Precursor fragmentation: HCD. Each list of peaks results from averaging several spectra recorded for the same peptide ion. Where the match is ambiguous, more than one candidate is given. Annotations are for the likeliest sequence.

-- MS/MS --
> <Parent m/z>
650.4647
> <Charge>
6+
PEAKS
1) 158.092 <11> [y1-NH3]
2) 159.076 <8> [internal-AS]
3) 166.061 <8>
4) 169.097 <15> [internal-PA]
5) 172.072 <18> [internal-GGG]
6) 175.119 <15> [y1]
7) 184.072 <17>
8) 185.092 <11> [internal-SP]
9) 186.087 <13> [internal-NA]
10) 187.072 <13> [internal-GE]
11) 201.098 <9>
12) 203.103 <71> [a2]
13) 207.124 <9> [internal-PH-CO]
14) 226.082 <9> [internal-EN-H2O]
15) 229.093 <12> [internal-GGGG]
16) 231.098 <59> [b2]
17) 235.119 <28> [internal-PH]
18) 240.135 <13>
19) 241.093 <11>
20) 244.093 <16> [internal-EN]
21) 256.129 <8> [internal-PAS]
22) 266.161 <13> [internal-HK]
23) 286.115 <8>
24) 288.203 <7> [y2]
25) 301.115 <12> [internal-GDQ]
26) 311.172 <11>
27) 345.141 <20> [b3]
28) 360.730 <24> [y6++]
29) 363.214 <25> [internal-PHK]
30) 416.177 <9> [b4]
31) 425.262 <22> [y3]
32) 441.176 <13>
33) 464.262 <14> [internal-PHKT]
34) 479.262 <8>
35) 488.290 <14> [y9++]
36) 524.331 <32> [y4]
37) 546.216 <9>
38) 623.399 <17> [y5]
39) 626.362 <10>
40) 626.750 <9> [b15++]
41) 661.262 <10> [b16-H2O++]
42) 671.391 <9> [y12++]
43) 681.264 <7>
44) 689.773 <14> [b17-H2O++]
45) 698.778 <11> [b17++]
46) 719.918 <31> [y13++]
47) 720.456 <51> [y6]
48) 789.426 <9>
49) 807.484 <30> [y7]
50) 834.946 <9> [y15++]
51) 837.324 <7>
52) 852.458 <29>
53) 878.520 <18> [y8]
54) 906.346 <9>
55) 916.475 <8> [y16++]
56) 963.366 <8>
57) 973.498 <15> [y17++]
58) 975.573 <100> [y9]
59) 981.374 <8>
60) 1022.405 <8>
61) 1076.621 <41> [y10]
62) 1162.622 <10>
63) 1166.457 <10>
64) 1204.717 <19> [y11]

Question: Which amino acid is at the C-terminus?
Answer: R, arginine.

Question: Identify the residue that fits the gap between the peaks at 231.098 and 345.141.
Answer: The gap amounts to 114.043; the matching residue is asparagine (N) at residue mass 114.043.

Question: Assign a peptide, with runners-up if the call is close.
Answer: TENAGDQHGGGGGGGSGAAGGGGGENYDDPHKTPASPVVHIR
Estimated confidence: 99%
Other possibilities: -

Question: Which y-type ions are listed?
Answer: y1, y2, y3, y4, y5, y6, y7, y8, y9, y10, y11, y12, y13, y15, y16 and y17.

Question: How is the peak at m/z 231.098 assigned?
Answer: Ion: b2. m/z: 231.098. Corresponds to the first 2 residues (TE), charge 1+.

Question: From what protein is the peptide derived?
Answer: Heterogeneous nuclear ribonucleoprotein L (Hnrnpl, Q8R081), residues 63 to 104.